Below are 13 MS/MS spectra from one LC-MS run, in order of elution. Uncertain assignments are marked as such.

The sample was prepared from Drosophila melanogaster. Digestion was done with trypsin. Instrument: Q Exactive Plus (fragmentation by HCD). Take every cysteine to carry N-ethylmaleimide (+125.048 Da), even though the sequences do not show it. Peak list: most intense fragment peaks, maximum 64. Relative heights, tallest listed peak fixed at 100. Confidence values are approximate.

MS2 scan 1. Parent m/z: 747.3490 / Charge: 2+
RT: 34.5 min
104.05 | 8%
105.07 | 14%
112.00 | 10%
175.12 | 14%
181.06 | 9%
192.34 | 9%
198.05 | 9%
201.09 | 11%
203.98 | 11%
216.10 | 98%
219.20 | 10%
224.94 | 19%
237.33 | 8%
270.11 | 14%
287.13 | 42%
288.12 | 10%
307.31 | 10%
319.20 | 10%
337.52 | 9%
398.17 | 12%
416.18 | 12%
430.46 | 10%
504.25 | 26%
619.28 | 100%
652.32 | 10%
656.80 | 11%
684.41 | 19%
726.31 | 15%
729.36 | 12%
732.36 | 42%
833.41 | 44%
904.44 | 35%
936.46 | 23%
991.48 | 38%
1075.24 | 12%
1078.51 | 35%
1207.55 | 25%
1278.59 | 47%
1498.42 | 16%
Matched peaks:
175.12  y1 +R
504.25  y5
619.28  y6 +N(deam)
732.36  y7 +I
833.41  y8 +T
904.44  y9 +A
991.48  y10 +S
1078.51  y11 +S
1207.55  y12 +E
1278.59  y13 +A
216.10  b2 +SQ
287.13  b3 +A
416.18  b4 +E
270.11  b3-NH3
398.17  b4-H2O
201.09  internal-AE
288.12  internal-AES
Peptide: SQAESSATIN(deam)GNTGR [0.90]
Molecular formula: C57H96N20O27

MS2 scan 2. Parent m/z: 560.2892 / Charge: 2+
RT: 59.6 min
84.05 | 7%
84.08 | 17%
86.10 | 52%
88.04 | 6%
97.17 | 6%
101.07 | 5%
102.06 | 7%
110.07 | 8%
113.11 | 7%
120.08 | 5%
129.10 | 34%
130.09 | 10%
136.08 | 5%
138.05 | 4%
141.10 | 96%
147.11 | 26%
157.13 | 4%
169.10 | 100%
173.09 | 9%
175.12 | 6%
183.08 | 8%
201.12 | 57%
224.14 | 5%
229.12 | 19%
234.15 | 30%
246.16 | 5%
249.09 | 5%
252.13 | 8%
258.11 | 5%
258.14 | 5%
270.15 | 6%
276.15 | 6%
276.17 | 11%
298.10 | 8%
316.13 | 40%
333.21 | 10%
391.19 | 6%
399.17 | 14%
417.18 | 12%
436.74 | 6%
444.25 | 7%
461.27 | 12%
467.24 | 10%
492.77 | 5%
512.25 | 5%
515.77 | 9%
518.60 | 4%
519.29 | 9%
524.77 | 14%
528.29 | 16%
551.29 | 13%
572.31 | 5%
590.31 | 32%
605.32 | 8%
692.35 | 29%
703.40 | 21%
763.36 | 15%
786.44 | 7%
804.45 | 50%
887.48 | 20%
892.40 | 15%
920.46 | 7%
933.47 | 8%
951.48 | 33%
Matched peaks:
147.11  y1 +K
234.15  y2 +S
333.21  y3 +V
461.27  y4 +Q
590.31  y5 +E
703.40  y6 +I
804.45  y7 +T
951.48  y8 +M(ox)
169.10  b2 +(+26)-AA
316.13  b3 +M(ox)
417.18  b4 +T
129.10  y1-H2O
130.09  y1-NH3
444.25  y4-NH3
572.31  y5-H2O
786.44  y7-H2O
887.48  y8-CH4SO
933.47  y8-H2O
467.24  y8-H2O 2+
252.13  b3-CH4SO
399.17  b4-H2O
512.25  b5-H2O
141.10  a2
528.29  precursor-CH4SO 2+
551.29  precursor-H2O 2+
249.09  internal-M(ox)T
258.11  internal-EQ
84.05  Imm-E-H2O
84.08  Imm-K-NH3
86.10  Imm-L/I
101.07  Imm-Q
102.06  Imm-E
Peptide: (+26)-AAM(ox)TIEQVSK [0.85]; other [0.15]

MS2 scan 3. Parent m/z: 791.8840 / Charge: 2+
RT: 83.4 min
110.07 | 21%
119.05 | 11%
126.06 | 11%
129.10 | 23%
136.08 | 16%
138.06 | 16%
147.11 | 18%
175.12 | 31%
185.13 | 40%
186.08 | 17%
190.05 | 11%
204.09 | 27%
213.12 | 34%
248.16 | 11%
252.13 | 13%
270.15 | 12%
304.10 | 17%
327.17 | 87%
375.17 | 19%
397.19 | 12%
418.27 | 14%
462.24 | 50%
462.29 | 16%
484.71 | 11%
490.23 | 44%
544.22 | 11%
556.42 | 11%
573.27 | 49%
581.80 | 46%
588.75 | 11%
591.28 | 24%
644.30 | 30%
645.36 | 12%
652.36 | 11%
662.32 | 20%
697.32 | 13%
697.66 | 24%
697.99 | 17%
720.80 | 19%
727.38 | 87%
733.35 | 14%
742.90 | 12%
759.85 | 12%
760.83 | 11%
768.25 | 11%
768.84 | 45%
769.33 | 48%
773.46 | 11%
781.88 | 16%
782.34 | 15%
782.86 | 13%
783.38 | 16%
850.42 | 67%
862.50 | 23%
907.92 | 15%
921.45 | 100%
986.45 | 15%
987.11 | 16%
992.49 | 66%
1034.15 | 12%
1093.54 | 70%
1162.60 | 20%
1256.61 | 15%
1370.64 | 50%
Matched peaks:
147.11  y1 +K
462.29  y4 +TTI
850.42  y8
921.45  y9 +A
992.49  y10 +A
1093.54  y11 +T
1256.61  y12 +Y
1370.64  y14 +GG
213.12  b2 +(+26)-VS
270.15  b3 +G
327.17  b4 +G
490.23  b5 +Y
591.28  b6 +T
662.32  b7 +A
733.35  b8 +A
129.10  y1-H2O
252.13  b3-H2O
573.27  b6-H2O
644.30  b7-H2O
185.13  a2
462.24  a5
136.08  Imm-Y
Peptide: (+26)-VSGGYTAAGSEDTTIK [0.85]; other [0.15]
From protein: Chromosome transmission fidelity 4 (Ctf4, Q494K2)
Taxon: Drosophila melanogaster

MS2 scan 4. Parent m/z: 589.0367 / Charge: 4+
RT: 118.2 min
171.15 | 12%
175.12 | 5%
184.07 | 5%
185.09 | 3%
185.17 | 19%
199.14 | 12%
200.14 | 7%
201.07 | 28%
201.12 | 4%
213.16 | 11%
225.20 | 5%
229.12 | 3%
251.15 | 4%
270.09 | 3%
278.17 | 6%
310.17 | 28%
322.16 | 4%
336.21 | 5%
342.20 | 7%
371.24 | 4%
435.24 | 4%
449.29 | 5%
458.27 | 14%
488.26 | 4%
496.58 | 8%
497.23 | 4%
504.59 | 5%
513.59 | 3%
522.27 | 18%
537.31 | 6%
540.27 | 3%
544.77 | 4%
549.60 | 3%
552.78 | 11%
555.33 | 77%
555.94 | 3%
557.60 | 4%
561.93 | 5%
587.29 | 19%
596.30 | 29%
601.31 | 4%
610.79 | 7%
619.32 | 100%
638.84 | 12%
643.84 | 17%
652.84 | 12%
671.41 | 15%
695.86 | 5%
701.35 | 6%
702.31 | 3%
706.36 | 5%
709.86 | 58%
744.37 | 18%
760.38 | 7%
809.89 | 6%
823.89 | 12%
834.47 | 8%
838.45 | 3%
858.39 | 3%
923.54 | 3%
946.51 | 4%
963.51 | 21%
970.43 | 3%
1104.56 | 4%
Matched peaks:
175.12  y1 +R
322.16  y2 +M(ox)
435.24  y3 +I
522.27  y4 +S
619.32  y5 +P
310.17  y5 2+
706.36  y6 +S
199.14  b2 +VV
449.29  b4 +LH
838.45  b7 +NQF
488.26  b8 2+ +H
1104.56  b9 +E
552.78  b9 2+
596.30  b10 2+ +S
652.84  b11 2+ +I
709.86  b12 2+ +N
823.89  b13 2+ +C
549.60  b13 3+
371.24  y3-CH4SO
458.27  y4-CH4SO
555.33  y5-CH4SO
601.31  y5-H2O
278.17  y5-CH4SO 2+
587.29  b10-H2O 2+
643.84  b11-H2O 2+
701.35  b12-NH3 2+
858.39  b14-H2O 2+
171.15  a2
185.09  internal-SP
185.17  internal-VL-CO
201.12  internal-SI
213.16  internal-VL
251.15  internal-LH
Peptide: VVLHNQFHESINCSPSIM(ox)R at M+1 [0.99]
Molecular formula: C101H158N30O31S2

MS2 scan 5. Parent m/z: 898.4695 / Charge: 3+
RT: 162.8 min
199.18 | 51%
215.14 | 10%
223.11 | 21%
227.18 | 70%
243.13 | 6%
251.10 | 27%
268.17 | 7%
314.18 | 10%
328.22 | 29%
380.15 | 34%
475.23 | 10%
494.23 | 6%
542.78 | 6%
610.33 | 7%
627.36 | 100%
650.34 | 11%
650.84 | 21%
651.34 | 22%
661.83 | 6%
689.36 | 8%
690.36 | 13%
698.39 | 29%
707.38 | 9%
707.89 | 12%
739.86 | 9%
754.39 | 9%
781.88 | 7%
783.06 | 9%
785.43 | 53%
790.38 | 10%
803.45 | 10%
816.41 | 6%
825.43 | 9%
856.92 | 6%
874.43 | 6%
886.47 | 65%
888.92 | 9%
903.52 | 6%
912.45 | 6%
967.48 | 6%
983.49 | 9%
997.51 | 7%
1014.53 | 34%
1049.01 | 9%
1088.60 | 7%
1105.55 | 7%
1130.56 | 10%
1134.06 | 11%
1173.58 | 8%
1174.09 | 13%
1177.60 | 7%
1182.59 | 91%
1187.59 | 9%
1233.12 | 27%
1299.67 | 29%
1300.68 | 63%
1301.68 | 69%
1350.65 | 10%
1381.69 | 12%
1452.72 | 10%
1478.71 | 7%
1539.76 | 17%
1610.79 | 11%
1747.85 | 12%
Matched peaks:
627.36  y5
314.18  y5 2+
698.39  y6 +A
785.43  y7 +S
886.47  y8 +T
1014.53  y9 +Q
1177.60  y10 +Y
1381.69  y12 +FG
1452.72  y13 +A
1539.76  y14 +S
1610.79  y15 +A
1747.85  y16 +H
874.43  y16 2+
967.48  y18 2+ +SV
1049.01  y19 2+ +Y
1105.55  y20 2+ +L
1134.06  y21 2+ +G
1182.59  y22 2+ +P
1233.12  y23 2+ +T
227.18  b2 +LL
328.22  b3 +T
997.51  b19 2+
610.33  y5-NH3
1173.58  y22-H2O 2+
1174.09  y22-NH3 2+
199.18  a2
215.14  internal-LT
223.11  internal-YS-CO
251.10  internal-YS
268.17  internal-PGL
Peptide: LLTPGLYSVHASAFGYQTSAPQQVR at M+2 [0.99]
Molecular formula: C122H187N33O36
From protein: Carboxypeptidase D (svr, P42787)
Taxon: Drosophila melanogaster

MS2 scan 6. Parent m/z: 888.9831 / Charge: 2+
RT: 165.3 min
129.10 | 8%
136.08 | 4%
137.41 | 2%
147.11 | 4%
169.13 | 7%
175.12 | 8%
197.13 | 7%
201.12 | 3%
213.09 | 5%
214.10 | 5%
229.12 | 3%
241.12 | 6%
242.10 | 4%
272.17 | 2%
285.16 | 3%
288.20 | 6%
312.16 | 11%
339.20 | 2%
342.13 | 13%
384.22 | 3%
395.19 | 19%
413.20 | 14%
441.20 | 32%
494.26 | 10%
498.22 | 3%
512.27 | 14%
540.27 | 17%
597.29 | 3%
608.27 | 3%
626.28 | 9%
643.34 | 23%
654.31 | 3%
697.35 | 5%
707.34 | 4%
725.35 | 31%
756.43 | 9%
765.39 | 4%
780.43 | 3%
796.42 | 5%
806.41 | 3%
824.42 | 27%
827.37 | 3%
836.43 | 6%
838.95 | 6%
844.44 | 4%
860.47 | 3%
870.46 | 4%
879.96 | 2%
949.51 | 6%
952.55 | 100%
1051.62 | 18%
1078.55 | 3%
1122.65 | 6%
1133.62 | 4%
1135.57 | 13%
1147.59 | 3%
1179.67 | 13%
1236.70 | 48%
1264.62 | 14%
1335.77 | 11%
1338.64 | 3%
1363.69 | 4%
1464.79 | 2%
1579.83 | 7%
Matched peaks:
175.12  y1 +R
288.20  y2 +I
643.34  y5 +PEE
756.43  y6 +L
952.55  y8 +PV
1051.62  y9 +V
1122.65  y10 +A
1179.67  y11 +G
1236.70  y12 +G
1335.77  y13 +V
1579.83  y15 +DE
838.95  y16 2+ +P
197.13  b2 +VP
312.16  b3 +D
441.20  b4 +E
540.27  b5 +V
597.29  b6 +G
654.31  b7 +G
725.35  b8 +A
824.42  b9 +V
1133.62  b12 +PVL
707.34  b8-H2O
806.41  b9-H2O
169.13  a2
413.20  a4
512.27  a5
697.35  a8
796.42  a9
201.12  internal-EV-CO
213.09  internal-PD
229.12  internal-EV
285.16  internal-VGGA
342.13  internal-PDE
498.22  internal-PDEVG
Peptide: VPDEVGGAVPVLPEEIR at M+1 [0.99]
Molecular formula: C79H130N20O26
From protein: BRWD3 (BRWD3, Q9VC96)
Taxon: Drosophila melanogaster

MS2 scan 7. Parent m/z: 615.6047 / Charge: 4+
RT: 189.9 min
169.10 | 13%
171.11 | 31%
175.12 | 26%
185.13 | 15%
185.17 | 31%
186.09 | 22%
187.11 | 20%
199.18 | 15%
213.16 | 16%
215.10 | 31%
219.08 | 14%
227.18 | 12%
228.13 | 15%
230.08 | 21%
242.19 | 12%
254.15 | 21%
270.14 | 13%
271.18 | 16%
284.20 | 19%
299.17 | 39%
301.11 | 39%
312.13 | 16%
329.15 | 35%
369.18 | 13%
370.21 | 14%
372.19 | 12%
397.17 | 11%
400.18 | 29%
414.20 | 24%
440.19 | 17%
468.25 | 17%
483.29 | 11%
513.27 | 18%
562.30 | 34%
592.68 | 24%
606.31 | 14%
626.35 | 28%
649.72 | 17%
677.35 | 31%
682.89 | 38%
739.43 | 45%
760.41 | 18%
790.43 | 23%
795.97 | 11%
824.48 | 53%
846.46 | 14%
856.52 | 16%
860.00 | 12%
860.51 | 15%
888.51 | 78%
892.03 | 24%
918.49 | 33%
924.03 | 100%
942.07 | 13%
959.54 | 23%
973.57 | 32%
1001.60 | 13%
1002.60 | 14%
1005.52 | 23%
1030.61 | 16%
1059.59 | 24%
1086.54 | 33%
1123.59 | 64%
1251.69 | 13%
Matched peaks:
175.12  y1 +R
1123.59  y9
562.30  y9 2+
1251.69  y10 +K
626.35  y10 2+
682.89  y11 2+ +L
739.43  y12 2+ +I
795.97  y13 2+ +L
824.48  y14 2+ +G
860.00  y15 2+ +A
888.51  y16 2+ +G
592.68  y16 3+
924.03  y17 2+ +A
973.57  y18 2+ +V
215.10  b2 +VD
329.15  b3 +N
400.18  b4 +A
513.27  b5 +L
1059.59  y9-CH4SO
856.52  y16-CH4SO 2+
892.03  y17-CH4SO 2+
187.11  a2
372.19  a4
171.11  internal-VA
185.13  internal-AL
185.17  internal-LV-CO
186.09  internal-NA
199.18  internal-LI-CO
213.16  internal-LV
227.18  internal-LI
228.13  internal-VAG
230.08  internal-DN
242.19  internal-LK
284.20  internal-ALV
299.17  internal-NAL
301.11  internal-DNA
414.20  internal-DNAL
860.51  y15 2+ isotope
Peptide: VDNALVAGAGLILKPTM(ox)SLQFKR at M+1 [0.98]
Molecular formula: C110H188N30O31S

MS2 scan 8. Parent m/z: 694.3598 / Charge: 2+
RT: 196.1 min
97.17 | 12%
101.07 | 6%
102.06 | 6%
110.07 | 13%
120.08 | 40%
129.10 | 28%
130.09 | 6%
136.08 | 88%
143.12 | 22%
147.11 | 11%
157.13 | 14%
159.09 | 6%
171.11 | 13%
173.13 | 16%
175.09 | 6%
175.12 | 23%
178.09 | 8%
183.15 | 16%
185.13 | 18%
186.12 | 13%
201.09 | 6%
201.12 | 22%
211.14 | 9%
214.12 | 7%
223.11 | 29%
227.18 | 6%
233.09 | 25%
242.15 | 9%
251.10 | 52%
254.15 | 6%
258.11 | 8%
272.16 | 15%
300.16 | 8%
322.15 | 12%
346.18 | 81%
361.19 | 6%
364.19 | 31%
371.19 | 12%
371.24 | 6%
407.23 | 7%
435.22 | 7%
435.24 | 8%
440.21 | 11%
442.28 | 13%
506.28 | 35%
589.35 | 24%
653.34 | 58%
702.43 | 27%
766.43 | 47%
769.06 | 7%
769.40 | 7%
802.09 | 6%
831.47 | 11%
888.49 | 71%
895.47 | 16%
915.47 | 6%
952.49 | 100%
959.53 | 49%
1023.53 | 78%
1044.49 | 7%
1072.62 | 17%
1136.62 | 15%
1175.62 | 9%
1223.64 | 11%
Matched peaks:
175.12  y1 +R
322.15  y2 +M(ox)
435.24  y3 +L
506.28  y4 +A
653.34  y5 +F
766.43  y6 +L
895.47  y7 +E
1023.53  y9 +AG
1136.62  y10 +L
1223.64  y11 +S
251.10  b2 +YS
364.19  b3 +L
435.22  b4 +A
371.24  y3-CH4SO
442.28  y4-CH4SO
589.35  y5-CH4SO
702.43  y6-CH4SO
831.47  y7-CH4SO
888.49  y8-CH4SO
959.53  y9-CH4SO
1072.62  y10-CH4SO
233.09  b2-H2O
346.18  b3-H2O
223.11  a2
407.23  a4
157.13  internal-LA-CO
173.13  internal-SL-CO
185.13  internal-LA
201.12  internal-SL
242.15  internal-LAG
254.15  internal-SLA-H2O
258.11  internal-AGE
272.16  internal-SLA
300.16  internal-GEL
371.19  internal-LAGE
102.06  Imm-E
120.08  Imm-F
136.08  Imm-Y
Peptide: YSLAGELFALM(ox)R at M+1 [0.99]
Molecular formula: C63H99N15O18S
From protein: Helicase with zinc finger, isoform B (Helz, Q9VUH9)
Taxon: Drosophila melanogaster

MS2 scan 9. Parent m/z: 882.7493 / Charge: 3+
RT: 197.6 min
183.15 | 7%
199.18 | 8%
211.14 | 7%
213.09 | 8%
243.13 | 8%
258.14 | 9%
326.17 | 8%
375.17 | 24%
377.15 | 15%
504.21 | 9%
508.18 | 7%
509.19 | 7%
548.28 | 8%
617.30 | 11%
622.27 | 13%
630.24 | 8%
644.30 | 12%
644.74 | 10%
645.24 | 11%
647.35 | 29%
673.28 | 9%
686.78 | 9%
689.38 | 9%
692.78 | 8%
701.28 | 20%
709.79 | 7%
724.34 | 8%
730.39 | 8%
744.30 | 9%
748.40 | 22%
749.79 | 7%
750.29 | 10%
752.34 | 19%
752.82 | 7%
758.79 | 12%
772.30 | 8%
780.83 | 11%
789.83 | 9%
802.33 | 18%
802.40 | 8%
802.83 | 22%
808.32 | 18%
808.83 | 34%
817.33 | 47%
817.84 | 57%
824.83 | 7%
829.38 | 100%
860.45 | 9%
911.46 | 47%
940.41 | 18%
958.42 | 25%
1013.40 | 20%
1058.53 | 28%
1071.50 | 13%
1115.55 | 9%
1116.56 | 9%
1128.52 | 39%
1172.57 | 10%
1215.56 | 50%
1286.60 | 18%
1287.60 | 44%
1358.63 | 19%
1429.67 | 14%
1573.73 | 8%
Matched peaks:
375.17  y2 +CK
504.21  y3 +E
617.30  y4 +L
829.38  y6 +PD
958.42  y7 +E
1071.50  y8 +L
1128.52  y9 +G
1215.56  y10 +S
1286.60  y11 +A
548.28  b4
647.35  b5 +V
748.40  b6 +T
911.46  b7 +Y
1058.53  b8 +F
1115.55  b9 +G
1172.57  b10 +G
1287.60  b11 +D
644.30  b11 2+
1358.63  b12 +A
1429.67  b13 +A
1573.73  b15 +SG
940.41  y7-H2O
730.39  b6-H2O
213.09  internal-PD
243.13  internal-LE
258.14  internal-SGL
326.17  internal-PDL
377.15  internal-FGGD
1116.56  b9 isotope
Peptide: DRLYVTYFGGDAASGLEPDLECK at M+2 [0.99]
Molecular formula: C117H174N28O40S

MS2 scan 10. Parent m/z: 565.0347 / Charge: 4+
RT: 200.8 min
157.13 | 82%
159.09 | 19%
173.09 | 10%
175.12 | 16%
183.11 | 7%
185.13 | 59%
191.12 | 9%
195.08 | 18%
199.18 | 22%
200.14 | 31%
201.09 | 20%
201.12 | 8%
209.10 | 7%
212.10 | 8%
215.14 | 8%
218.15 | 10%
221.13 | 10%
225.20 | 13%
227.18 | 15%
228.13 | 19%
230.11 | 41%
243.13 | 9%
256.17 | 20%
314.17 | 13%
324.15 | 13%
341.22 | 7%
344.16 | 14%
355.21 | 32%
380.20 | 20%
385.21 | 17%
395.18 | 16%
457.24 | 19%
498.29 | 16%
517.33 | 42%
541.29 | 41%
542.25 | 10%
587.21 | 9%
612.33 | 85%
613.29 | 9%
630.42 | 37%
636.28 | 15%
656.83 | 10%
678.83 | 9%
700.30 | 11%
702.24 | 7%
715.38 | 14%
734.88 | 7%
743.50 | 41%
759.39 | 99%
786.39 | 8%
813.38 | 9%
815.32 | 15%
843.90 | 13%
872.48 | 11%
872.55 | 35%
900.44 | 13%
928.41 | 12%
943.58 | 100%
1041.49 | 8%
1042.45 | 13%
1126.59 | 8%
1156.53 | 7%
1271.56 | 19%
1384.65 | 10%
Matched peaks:
218.15  y2 +AK
355.21  y3 +H
541.29  y4 +W
612.33  y5 +A
759.39  y6 +F
380.20  y6 2+
872.48  y7 +L
786.39  y12 2+
843.90  y13 2+ +D
900.44  y14 2+ +L
230.11  b2 +TQ
344.16  b3 +N
457.24  b4 +L
1156.53  b9
1271.56  b10 +D
636.28  b10 2+
1384.65  b11 +L
200.14  y2-H2O
201.12  y2-NH3
212.10  b2-H2O
341.22  internal-NLL
395.18  internal-AWH
542.25  internal-FAWH
587.21  internal-DCKD
159.09  Imm-W
Peptide: TQNLLDCKDDLLFAWHAK at M+1 [0.99]
Molecular formula: C102H154N26O30S
From protein: Nuclear pore complex protein Nup88 (mbo, Q9GYU8)
Taxon: Drosophila melanogaster

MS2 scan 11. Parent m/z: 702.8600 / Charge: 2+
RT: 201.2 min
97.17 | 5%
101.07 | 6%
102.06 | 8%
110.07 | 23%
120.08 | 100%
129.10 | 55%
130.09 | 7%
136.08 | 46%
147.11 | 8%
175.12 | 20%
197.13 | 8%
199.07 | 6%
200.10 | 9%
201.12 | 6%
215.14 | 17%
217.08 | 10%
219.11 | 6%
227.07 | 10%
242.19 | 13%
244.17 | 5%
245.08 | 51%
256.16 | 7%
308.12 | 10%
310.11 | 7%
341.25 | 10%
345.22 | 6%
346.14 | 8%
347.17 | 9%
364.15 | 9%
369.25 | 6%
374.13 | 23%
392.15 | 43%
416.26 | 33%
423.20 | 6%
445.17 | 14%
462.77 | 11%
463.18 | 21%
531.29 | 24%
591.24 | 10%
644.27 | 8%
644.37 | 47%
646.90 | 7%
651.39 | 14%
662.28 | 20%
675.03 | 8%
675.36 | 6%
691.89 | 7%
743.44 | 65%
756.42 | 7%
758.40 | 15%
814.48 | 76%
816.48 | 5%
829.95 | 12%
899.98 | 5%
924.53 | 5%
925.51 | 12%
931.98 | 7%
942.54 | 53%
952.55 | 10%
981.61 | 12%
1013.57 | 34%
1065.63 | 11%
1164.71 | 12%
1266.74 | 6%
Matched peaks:
175.12  y1 +R
345.22  y3 +GL
416.26  y4 +A
531.29  y5 +D
644.37  y6 +I
743.44  y7 +V
814.48  y8 +A
942.54  y9 +Q
1013.57  y10 +A
245.08  b2 +(ac)-SD
392.15  b3 +F
463.18  b4 +A
591.24  b5 +Q
662.28  b6 +A
924.53  y9-H2O
925.51  y9-NH3
462.77  y9-H2O 2+
227.07  b2-H2O
374.13  b3-H2O
445.17  b4-H2O
644.27  b6-H2O
102.06  a1
217.08  a2
364.15  a3
200.10  internal-AQ
219.11  internal-FA
347.17  internal-FAQ
101.07  Imm-Q
120.08  Imm-F
Peptide: (ac)-SDFAQAVIDAGLR [0.80]; other [0.20]

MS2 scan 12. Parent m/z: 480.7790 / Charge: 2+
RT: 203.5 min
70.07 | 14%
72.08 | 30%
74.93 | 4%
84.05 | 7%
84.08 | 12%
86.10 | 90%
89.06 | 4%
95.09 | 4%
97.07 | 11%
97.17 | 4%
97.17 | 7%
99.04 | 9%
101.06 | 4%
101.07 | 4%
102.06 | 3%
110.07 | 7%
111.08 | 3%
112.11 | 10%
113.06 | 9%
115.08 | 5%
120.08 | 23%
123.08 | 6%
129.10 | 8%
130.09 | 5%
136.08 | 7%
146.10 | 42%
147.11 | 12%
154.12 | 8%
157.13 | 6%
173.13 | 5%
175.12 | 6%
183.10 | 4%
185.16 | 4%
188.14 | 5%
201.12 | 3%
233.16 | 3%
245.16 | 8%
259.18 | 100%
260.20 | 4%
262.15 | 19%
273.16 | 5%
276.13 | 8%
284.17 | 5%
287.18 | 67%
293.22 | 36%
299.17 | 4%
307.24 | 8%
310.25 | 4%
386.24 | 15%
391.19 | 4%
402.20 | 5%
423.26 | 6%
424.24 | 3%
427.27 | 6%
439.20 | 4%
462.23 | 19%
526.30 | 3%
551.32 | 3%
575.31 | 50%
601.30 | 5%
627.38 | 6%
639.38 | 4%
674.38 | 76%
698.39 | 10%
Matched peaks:
175.12  y1 +R
262.15  y2 +S
391.19  y3 +E
462.23  y4 +A
575.31  y5 +L
674.38  y6 +V
287.18  b2 +(+26)-LF
386.24  b3 +V
112.11  a1
259.18  a2
72.08  Imm-V
84.05  Imm-E-H2O
86.10  Imm-L/I
102.06  Imm-E
120.08  Imm-F
Peptide: (+26)-LFVLAESR [0.80]; other [0.20]

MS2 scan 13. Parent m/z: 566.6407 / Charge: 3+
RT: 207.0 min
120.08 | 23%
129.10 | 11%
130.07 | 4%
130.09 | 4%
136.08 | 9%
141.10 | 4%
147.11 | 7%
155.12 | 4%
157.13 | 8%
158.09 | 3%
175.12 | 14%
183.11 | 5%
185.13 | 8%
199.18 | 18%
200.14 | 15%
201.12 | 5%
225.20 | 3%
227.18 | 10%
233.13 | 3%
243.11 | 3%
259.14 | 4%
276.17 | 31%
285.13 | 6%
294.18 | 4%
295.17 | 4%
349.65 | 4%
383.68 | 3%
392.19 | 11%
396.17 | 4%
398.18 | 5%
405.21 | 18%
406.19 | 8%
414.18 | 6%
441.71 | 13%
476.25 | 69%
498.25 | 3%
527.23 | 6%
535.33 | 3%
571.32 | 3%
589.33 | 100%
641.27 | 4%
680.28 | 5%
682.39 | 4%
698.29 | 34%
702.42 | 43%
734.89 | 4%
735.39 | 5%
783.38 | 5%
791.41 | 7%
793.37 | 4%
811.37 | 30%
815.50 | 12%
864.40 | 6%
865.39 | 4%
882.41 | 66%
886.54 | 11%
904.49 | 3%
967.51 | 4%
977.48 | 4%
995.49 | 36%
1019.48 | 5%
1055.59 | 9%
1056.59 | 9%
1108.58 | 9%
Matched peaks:
147.11  y1 +K
294.18  y2 +F
535.33  y4 +IQ
682.39  y5 +F
1055.59  y8 +PYL
734.89  y11 2+ +EFH
129.10  y1-H2O
130.09  y1-NH3
405.21  y3-NH3
200.14  a2
120.08  Imm-F
136.08  Imm-Y
735.39  y11 2+ isotope
1056.59  y8 isotope
Peptide: NIEFHPYLFIQFK at M+2 [0.80]; other [0.20]